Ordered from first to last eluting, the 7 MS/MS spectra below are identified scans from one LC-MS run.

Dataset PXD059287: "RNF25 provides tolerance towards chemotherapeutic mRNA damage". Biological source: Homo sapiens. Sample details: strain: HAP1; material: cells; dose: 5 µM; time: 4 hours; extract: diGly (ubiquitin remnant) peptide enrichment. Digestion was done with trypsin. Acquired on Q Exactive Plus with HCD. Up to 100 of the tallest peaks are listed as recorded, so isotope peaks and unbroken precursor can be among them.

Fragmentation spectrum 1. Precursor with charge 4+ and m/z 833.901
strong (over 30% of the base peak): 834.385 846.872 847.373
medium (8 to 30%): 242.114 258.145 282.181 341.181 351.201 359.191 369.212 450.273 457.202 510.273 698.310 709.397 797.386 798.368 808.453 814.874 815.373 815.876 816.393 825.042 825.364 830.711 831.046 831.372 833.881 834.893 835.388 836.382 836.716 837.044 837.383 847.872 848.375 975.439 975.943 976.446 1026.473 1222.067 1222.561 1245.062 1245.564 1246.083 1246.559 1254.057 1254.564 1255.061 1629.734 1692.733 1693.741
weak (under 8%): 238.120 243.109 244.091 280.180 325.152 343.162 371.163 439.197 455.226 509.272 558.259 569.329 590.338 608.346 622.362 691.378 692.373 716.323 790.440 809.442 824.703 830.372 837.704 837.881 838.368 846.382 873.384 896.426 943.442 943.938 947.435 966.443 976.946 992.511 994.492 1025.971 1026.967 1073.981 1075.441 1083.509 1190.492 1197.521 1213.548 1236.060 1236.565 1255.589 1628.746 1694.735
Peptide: TVGTPIASVPGSTNTGTVPGSEK[+4.0251]DSDSM[+15.9949]ETEEK[+4.0251]
Certainty: probable
Chemical formula: C135H214[2H]8N36O59S | Monoisotopic mass: 3331.5701 Da | Share of listed intensity explained: 57%
Labelled peaks:
* 280.18 = y2
* 510.27 = y4
* 873.38 = y7
* 1075.44 = y9
* 1692.73 = y15
* 846.87 = y15++
* 975.44 = y18++
* 1025.97 = y19++
* 1254.06 = y24++
* 836.38 = y24+++
* 258.15 = b3
* 359.19 = b4
* 569.33 = b6
* 1628.75 = y15-CH4SO
* 814.87 = y15-CH4SO++
* 838.37 = y15-NH3++
* 943.44 = y18-CH4SO++
* 966.44 = y18-H2O++
* 1073.98 = y20-H2O++
* 1222.07 = y24-CH4SO++
* 1245.06 = y24-H2O++
* 341.18 = b4-H2O
* 622.36 = b7-H2O
* 709.40 = b8-H2O
* 808.45 = b9-H2O
* 242.11 = PGS internal
* 282.18 = PIA internal
* 343.16 = PGST internal
* 369.21 = GTPI internal
* 457.20 = PGSTN internal
* 815.37 = y15-CH4SO++ M+1
* 815.88 = y15-CH4SO++ M+2
* 836.72 = y24+++ M+1
* 837.04 = y24+++ M+2
* 837.38 = y24+++ M+3
* 847.37 = y15++ M+1
* 847.87 = y15++ M+2
* 848.38 = y15++ M+3
* 943.94 = y18-CH4SO++ M+1
* 975.94 = y18++ M+1
* 976.45 = y18++ M+2
* 976.95 = y18++ M+3
* 1026.47 = y19++ M+1
* 1026.97 = y19++ M+2
* 1222.56 = y24-CH4SO++ M+1
* 1245.56 = y24-H2O++ M+1
* 1254.56 = y24++ M+1
* 1255.06 = y24++ M+2
* 1693.74 = y15 M+1
* 1694.74 = y15 M+2

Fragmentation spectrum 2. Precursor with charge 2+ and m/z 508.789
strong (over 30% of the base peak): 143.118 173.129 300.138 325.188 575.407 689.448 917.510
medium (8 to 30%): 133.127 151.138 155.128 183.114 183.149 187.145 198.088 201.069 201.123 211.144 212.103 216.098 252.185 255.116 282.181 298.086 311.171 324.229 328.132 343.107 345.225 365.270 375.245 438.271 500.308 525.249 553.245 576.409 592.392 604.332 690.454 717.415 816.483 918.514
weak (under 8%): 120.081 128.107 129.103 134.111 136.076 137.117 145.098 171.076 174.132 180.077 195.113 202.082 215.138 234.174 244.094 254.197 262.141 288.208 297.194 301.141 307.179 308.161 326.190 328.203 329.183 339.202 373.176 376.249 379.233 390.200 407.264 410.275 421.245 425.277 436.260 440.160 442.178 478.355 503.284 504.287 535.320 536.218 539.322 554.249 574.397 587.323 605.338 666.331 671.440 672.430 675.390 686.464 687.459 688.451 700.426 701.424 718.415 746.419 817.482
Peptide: VC[+125.0477]NPIITK[+4.0251]
Certainty: probable
Labelled peaks:
* 151.14 = y1
* 252.19 = y2
* 365.27 = y3
* 478.36 = y4
* 575.41 = y5
* 288.21 = y5++
* 689.45 = y6
* 345.23 = y6++
* 917.51 = y7
* 328.13 = b2
* 442.18 = b3
* 133.13 = y1-H2O
* 134.11 = y1-NH3
* 234.17 = y2-H2O
* 671.44 = y6-H2O
* 672.43 = y6-NH3
* 300.14 = a2
* 324.23 = PII internal
* 325.19 = NPI internal
* 425.28 = PIIT internal
* 438.27 = NPII internal
* 440.16 = C[+125.0477]NP internal
* 553.25 = C[+125.0477]NPI internal
* 301.14 = a2 M+1
* 326.19 = NPI internal M+1
* 554.25 = C[+125.0477]NPI internal M+1
* 576.41 = y5 M+1
* 690.45 = y6 M+1
* 918.51 = y7 M+1

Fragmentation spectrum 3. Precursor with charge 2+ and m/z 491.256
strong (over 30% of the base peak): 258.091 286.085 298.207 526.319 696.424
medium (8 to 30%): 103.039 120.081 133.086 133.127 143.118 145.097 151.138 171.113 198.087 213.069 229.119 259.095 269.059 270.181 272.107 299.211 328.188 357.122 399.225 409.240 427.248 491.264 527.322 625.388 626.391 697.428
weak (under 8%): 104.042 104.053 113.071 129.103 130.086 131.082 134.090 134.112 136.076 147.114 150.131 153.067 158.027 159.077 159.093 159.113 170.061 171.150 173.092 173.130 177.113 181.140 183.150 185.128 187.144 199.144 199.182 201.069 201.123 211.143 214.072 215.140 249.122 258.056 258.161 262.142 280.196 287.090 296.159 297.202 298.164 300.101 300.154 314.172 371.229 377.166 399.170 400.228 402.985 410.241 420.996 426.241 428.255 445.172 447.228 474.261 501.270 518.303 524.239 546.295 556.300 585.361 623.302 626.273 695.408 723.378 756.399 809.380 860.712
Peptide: GC[+125.0477]AVVEFK[+4.0251]
Certainty: probable
Labelled peaks:
* 151.14 = y1
* 298.21 = y2
* 427.25 = y3
* 526.32 = y4
* 625.39 = y5
* 696.42 = y6
* 286.09 = b2
* 357.12 = b3
* 133.13 = y1-H2O
* 134.11 = y1-NH3
* 280.20 = y2-H2O
* 409.24 = y3-H2O
* 258.09 = a2
* 143.12 = AV-CO internal
* 171.11 = AV internal
* 171.15 = VV-CO internal
* 199.14 = VV internal
* 201.12 = VE-CO internal
* 229.12 = VE internal
* 270.18 = AVV internal
* 272.11 = C[+125.0477]A-CO internal
* 300.10 = C[+125.0477]A internal
* 328.19 = VVE internal
* 399.17 = C[+125.0477]AV internal
* 399.23 = AVVE internal
* 120.08 = imm. F
* 259.10 = a2 M+1
* 287.09 = b2 M+1
* 299.21 = y2 M+1
* 400.23 = AVVE internal M+1
* 410.24 = y3-H2O M+1
* 428.26 = y3 M+1
* 527.32 = y4 M+1
* 626.39 = y5 M+1
* 697.43 = y6 M+1

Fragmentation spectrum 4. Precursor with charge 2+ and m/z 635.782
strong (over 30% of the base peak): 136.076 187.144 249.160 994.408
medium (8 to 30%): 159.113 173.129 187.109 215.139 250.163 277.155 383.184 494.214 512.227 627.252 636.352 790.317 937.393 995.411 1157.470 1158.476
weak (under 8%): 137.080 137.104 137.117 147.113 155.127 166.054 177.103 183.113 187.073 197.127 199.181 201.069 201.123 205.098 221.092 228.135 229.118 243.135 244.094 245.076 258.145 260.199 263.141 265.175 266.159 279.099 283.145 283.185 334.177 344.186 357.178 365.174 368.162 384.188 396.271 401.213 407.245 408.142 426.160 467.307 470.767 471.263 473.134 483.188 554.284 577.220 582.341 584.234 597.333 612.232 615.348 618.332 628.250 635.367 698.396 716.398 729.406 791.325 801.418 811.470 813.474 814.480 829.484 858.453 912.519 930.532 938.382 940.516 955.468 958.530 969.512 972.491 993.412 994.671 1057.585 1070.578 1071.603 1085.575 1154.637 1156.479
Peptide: IYGFYDEC[+125.0477]K[+8.0142]
Certainty: probable
Labelled peaks:
* 155.13 = y1
* 383.18 = y2
* 512.23 = y3
* 627.25 = y4
* 790.32 = y5
* 937.39 = y6
* 994.41 = y7
* 1157.47 = y8
* 277.16 = b2
* 334.18 = b3
* 137.12 = y1-H2O
* 365.17 = y2-H2O
* 494.21 = y3-H2O
* 249.16 = a2
* 177.10 = GF-CO internal
* 205.10 = GF internal
* 221.09 = YG internal
* 245.08 = DE internal
* 279.10 = YD internal
* 368.16 = YGF internal
* 408.14 = YDE internal
* 473.13 = DEC[+125.0477] internal
* 483.19 = GFYD internal
* 136.08 = imm. Y
* 137.08 = imm. Y M+1
* 250.16 = a2 M+1
* 384.19 = y2 M+1
* 628.25 = y4 M+1
* 791.33 = y5 M+1
* 995.41 = y7 M+1
* 1158.48 = y8 M+1

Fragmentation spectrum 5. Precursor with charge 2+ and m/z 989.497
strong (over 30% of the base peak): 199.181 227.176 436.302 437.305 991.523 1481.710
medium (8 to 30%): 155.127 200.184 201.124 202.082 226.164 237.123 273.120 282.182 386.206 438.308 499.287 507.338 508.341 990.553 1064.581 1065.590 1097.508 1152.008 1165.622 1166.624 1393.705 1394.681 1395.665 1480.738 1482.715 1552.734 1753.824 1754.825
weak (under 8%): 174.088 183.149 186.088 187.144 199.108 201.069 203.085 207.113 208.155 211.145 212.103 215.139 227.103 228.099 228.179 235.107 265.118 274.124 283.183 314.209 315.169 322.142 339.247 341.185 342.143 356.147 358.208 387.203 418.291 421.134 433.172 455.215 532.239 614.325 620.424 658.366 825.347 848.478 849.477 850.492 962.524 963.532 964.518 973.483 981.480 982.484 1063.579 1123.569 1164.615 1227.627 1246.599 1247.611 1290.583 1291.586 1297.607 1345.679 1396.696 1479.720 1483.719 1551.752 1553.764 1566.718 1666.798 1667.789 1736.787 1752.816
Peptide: IISNASC[+125.0477]TTNC[+125.0477]LAPLAK[+8.0142]
Certainty: probable
Labelled peaks:
* 155.13 = y1
* 226.16 = y2
* 339.25 = y3
* 436.30 = y4
* 507.34 = y5
* 620.42 = y6
* 848.48 = y7
* 962.52 = y8
* 1063.58 = y9
* 1164.62 = y10
* 1479.72 = y12
* 227.18 = b2
* 314.21 = b3
* 499.29 = b5
* 1752.82 = b15
* 208.16 = y2-H2O
* 418.29 = y4-H2O
* 199.18 = a2
* 273.12 = SNA internal
* 282.18 = LAP internal
* 315.17 = ISN internal
* 386.21 = ISNA internal
* 200.18 = a2 M+1
* 228.18 = b2 M+1
* 274.12 = SNA internal M+1
* 283.18 = LAP internal M+1
* 437.31 = y4 M+1
* 438.31 = y4 M+2
* 508.34 = y5 M+1

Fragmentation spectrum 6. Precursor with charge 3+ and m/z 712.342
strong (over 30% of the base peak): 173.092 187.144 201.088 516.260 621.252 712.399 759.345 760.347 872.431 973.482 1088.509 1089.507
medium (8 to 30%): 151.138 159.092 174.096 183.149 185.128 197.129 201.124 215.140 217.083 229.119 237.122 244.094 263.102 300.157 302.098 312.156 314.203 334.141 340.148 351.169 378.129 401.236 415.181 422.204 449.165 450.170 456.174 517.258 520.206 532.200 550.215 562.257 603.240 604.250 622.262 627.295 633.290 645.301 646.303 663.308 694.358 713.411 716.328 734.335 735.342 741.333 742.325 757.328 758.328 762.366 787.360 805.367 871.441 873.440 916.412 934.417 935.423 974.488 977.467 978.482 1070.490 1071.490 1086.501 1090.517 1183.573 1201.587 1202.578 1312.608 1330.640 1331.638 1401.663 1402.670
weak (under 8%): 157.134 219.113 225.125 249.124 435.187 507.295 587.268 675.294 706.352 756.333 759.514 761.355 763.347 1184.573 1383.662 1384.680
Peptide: TAFDDAIAELDTLNEDSYK[+4.0251]
Certainty: confident
Chemical formula: C92H135[2H]4N21O37 | Monoisotopic mass: 2133.9892 Da | Share of listed intensity explained: 76%
Labelled peaks:
* 151.14 = y1
* 314.20 = y2
* 401.24 = y3
* 201.12 = y3++
* 516.26 = y4
* 645.30 = y5
* 759.35 = y6
* 872.43 = y7
* 973.48 = y8
* 1088.51 = y9
* 1201.59 = y10
* 1330.64 = y11
* 1401.66 = y12
* 173.09 = b2
* 435.19 = b4
* 550.22 = b5
* 621.25 = b6
* 734.34 = b7
* 805.37 = b8
* 934.42 = b9
* 627.30 = y5-H2O
* 741.33 = y6-H2O
* 742.33 = y6-NH3
* 1070.49 = y9-H2O
* 1183.57 = y10-H2O
* 1312.61 = y11-H2O
* 1383.66 = y12-H2O
* 532.20 = b5-H2O
* 603.24 = b6-H2O
* 716.33 = b7-H2O
* 787.36 = b8-H2O
* 916.41 = b9-H2O
* 157.13 = AI-CO internal
* 185.13 = AI internal
* 187.14 = TL-CO internal
* 197.13 = TL-H2O internal
* 201.09 = AE internal
* 215.14 = TL internal
* 217.08 = DT internal
* 219.11 = AF internal
* 229.12 = LD internal
* 244.09 = NE internal
* 263.10 = FD internal
* 300.16 = DAI internal
* 302.10 = DDA internal
* 334.14 = AFD internal
* 378.13 = FDD internal
* 415.18 = DDAI internal
* 449.17 = AFDD internal
* 174.10 = b2 M+1
* 450.17 = AFDD internal M+1
* 646.30 = y5 M+1
* 735.34 = b7 M+1
* 760.35 = y6 M+1
* 761.36 = y6 M+2
* 873.44 = y7 M+1
* 935.42 = b9 M+1
* 974.49 = y8 M+1
* 1071.49 = y9-H2O M+1
* 1089.51 = y9 M+1
* 1090.52 = y9 M+2
* 1184.57 = y10-H2O M+1
* 1331.64 = y11 M+1
* 1402.67 = y12 M+1

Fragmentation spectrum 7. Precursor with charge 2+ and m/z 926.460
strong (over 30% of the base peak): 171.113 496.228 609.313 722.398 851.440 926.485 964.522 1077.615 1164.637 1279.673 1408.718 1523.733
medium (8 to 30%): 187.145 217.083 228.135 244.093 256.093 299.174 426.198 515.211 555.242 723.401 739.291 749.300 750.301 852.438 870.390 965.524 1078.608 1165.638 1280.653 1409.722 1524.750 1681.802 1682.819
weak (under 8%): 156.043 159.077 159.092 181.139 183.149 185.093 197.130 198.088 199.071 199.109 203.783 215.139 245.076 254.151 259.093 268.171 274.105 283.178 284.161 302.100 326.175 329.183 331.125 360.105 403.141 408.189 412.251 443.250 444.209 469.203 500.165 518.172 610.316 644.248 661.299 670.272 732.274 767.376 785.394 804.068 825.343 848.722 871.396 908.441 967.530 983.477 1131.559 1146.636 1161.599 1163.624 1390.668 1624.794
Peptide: GLGTDEDSLIEIIC[+125.0477]SR[+6.0201]
Certainty: probable
Labelled peaks:
* 181.14 = y1
* 268.17 = y2
* 496.23 = y3
* 609.31 = y4
* 722.40 = y5
* 851.44 = y6
* 964.52 = y7
* 1077.62 = y8
* 1164.64 = y9
* 1279.67 = y10
* 1408.72 = y11
* 1523.73 = y12
* 1624.79 = y13
* 1681.80 = y14
* 171.11 = b2
* 228.14 = b3
* 329.18 = b4
* 444.21 = b5
* 1146.64 = y9-H2O
* 426.20 = b5-H2O
* 555.24 = b6-H2O
* 670.27 = b7-H2O
* 870.39 = b9-H2O
* 983.48 = b10-H2O
* 159.08 = GT internal
* 199.07 = TD-H2O internal
* 217.08 = TD internal
* 245.08 = DE internal
* 256.09 = GTD-H2O internal
* 274.11 = GTD internal
* 360.11 = DED internal
* 443.25 = SLIE internal
* 610.32 = y4 M+1
* 723.40 = y5 M+1
* 852.44 = y6 M+1
* 871.40 = b9-H2O M+1
* 965.52 = y7 M+1
* 1165.64 = y9 M+1
* 1409.72 = y11 M+1